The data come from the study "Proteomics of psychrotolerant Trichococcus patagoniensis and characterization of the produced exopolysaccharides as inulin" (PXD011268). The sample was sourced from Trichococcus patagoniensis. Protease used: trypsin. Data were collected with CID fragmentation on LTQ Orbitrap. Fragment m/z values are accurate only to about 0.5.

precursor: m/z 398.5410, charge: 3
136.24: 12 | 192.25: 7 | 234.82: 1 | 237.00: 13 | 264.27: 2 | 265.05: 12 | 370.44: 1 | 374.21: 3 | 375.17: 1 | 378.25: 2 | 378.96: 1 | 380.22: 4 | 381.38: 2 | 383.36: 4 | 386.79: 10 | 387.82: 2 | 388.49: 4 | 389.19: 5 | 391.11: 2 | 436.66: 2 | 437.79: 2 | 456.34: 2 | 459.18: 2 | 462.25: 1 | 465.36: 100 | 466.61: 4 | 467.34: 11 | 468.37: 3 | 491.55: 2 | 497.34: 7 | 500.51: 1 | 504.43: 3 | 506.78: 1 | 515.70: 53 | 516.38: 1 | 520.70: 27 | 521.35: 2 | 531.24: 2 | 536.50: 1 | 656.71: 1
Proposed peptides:
* YTGPSWKQAR - 98%
Modifications: none; Molecular formula: C54H80N16O15; Monoisotopic mass: 1192.5989 Da; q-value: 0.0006; Source protein: Small ribosomal subunit protein uS4 (rpsD, A0A2T5IR70); Position in protein: 4-13; Species: Trichococcus patagoniensis; Measured neutral mass: 1192.601 Da
Ions assigned: 136.24 is immonium Y, 237.00 is a2, 265.05 is b2, 374.21 is y3, 388.49 is y6(2+), 465.36 is y8(2+), 515.70 is y9(2+)